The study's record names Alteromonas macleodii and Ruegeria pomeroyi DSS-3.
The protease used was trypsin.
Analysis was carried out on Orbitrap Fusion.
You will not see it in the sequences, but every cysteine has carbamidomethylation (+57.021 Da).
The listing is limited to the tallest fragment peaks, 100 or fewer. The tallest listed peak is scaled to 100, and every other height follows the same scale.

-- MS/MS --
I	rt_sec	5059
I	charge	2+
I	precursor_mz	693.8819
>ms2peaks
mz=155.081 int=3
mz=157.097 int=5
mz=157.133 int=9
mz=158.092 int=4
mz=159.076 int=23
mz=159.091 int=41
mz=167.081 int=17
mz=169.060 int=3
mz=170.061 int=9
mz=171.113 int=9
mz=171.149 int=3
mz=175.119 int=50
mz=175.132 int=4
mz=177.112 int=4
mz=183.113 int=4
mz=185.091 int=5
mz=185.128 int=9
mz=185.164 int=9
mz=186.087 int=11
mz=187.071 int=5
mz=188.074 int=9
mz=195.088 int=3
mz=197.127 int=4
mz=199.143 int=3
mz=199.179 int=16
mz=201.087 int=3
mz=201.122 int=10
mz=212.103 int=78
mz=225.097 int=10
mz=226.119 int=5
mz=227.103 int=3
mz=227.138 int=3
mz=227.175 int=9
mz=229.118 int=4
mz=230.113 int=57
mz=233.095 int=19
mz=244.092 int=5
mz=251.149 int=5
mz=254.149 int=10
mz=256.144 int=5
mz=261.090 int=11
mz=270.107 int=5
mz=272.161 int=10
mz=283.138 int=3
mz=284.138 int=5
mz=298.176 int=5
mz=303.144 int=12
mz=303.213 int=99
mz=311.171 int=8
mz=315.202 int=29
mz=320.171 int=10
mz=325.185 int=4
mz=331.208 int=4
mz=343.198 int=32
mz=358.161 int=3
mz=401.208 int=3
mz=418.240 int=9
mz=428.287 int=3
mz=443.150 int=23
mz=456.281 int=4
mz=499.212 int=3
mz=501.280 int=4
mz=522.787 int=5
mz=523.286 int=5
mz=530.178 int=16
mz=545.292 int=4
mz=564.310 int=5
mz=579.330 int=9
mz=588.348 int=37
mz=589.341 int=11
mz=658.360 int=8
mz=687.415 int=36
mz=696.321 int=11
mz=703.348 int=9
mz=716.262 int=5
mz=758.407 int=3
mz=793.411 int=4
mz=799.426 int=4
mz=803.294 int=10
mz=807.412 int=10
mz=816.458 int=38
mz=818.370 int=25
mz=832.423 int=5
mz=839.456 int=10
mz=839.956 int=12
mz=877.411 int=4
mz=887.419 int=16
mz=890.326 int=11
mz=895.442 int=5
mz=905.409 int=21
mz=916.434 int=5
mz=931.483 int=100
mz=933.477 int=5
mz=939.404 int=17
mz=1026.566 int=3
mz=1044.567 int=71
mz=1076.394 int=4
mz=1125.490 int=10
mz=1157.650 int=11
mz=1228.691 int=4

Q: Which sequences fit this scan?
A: ASALLDEVGLDKR, probability 99%

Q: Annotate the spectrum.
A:
157.097: internal VG
157.133: internal AL-CO
158.092: y1-NH3
159.076: b2
171.113: internal GL
175.119: y1
185.128: internal AL
199.179: internal LL-CO
201.122: internal LD-CO
212.103: b3-H2O
227.175: internal LL
229.118: internal LD
230.113: b3
254.149: internal SAL-H2O
272.161: internal SAL
303.213: y2
315.202: a4
325.185: b4-H2O
343.198: b4
358.161: internal LDE
418.240: y3
428.287: a5
456.281: b5
522.787: y9^2
523.286: y9^2 isotope
579.330: y10^2
588.348: y5
658.360: y12^2
687.415: y6
799.426: b8
816.458: y7
931.483: y8
1026.566: y9-H2O
1044.567: y9
1157.650: y10
1228.691: y11

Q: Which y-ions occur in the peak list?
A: y1, y2, y3, y5, y6, y7, y8, y9, y10, y11 and y12.

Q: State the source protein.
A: Oligopeptide ABC transporter, periplasmic oligopeptide-binding protein (SPO0560, Q5LVY4, Ruegeria pomeroyi), residues 426 to 438.